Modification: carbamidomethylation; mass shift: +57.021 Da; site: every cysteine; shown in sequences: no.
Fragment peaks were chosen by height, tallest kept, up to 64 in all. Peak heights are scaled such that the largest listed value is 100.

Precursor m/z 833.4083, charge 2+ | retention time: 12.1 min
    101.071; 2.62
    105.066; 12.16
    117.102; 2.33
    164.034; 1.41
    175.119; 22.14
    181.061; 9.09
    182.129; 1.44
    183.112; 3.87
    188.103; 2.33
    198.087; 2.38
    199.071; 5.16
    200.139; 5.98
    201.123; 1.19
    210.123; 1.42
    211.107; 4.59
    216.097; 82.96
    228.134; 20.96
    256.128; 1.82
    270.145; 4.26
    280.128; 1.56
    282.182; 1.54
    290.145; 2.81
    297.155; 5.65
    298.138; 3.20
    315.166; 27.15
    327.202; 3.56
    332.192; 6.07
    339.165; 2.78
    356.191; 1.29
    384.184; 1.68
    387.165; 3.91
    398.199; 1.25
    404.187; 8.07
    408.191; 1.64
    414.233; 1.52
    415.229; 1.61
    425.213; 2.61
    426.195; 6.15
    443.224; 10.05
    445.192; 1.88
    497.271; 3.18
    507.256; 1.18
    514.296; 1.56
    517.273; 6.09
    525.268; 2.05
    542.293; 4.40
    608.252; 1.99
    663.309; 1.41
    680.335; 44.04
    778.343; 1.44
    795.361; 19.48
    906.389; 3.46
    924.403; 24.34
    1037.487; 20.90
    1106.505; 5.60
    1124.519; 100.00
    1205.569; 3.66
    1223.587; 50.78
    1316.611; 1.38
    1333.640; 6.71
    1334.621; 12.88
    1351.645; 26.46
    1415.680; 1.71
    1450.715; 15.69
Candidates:
1. SQVQVSLEDYINDR 0.99
Monoisotopic mass: 1664.8006 Da; Mass error: +0.9 ppm; Intensity explained: 90%; Bond coverage: 12 of 13; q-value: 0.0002; Stretches of unproven order: S1-Q2
Labelled peaks: y1 at 175.119, y2 at 290.145, y3 at 404.187, y4 at 517.273, y5 at 680.335, y6 at 795.361, y7 at 924.403, y8 at 1037.487, y9 at 1124.519, y10 at 1223.587, y11 at 1351.645, y12 at 1450.715, b2 at 216.097, b3 at 315.166, b4 at 443.224, b5 at 542.293, y3-NH3 at 387.165, y5-NH3 at 663.309, y7-H2O at 906.389, y9-H2O at 1106.505, y10-H2O at 1205.569, y11-H2O at 1333.640, y11-NH3 at 1334.621, b2-H2O at 198.087, b2-NH3 at 199.071, b3-H2O at 297.155, b3-NH3 at 298.138, b4-H2O at 425.213, b4-NH3 at 426.195, b5-NH3 at 525.268, a2 at 188.103, a4 at 415.229, a5 at 514.296, internal-SL-H2O at 183.112, internal-QV-CO at 200.139, internal-SL at 201.123, internal-QV at 228.134, internal-VQV at 327.202, internal-QVQ at 356.191, internal-VQVS at 414.233, internal-SLED at 445.192, imm(Q) at 101.071

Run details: Enzymatic digestion was performed using trypsin. Analysis was carried out on Orbitrap Fusion Lumos.